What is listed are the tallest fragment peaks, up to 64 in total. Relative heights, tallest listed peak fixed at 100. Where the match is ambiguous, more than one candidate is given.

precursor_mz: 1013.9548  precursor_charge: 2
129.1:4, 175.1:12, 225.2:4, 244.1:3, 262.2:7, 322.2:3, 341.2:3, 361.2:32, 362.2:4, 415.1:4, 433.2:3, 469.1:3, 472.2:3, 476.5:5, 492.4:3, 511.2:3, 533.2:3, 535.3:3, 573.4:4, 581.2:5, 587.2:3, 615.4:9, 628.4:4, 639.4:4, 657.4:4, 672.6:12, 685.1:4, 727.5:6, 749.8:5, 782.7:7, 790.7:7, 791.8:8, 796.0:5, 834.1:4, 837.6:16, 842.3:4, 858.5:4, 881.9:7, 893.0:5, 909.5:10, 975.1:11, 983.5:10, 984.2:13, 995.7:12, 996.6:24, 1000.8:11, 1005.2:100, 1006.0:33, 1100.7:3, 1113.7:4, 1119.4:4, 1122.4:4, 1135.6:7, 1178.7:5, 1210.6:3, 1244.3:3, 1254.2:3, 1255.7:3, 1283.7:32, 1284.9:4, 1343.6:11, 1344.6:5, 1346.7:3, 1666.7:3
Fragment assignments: y1 +R = 175.1, y2 +S = 262.2, y3 +V = 361.2, y5 +YD = 639.4, y7 +NR = 909.5, y13++ = 837.6, b2 +HS = 225.2, b5 +ENF = 615.4, b13 = 1666.7, y2-H2O = 244.1, b6-NH3 = 685.1, a5 = 587.2, parent-H2O++ = 1005.2, y3 13C = 362.2
Rank 1: HSENFSWTENRYDVSR (99%)
Mods: none; Formula: C87H123N27O30; Error: +1.1 ppm; Bond coverage: 8 of 15; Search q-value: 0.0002; Observed mass: 2025.895 Da; Residues the ladder does not order: H1-S2, N4-F5, S6-E9, N10-R11, Y12-D13

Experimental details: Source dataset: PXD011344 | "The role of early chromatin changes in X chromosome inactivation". The sample comes from Mus musculus. Sample conditions: strain: TX1072 female embryonic stem cell line or derived clone; material: embryonic stem cell nuclear extract; extract: anti-FLAG immunoprecipitation, on-bead digest. Enzymatic digestion was performed using trypsin. Mass spectrometer: Orbitrap Fusion. Fragmentation method: HCD. Low-resolution MS/MS; allow 0.5 m/z on fragment masses.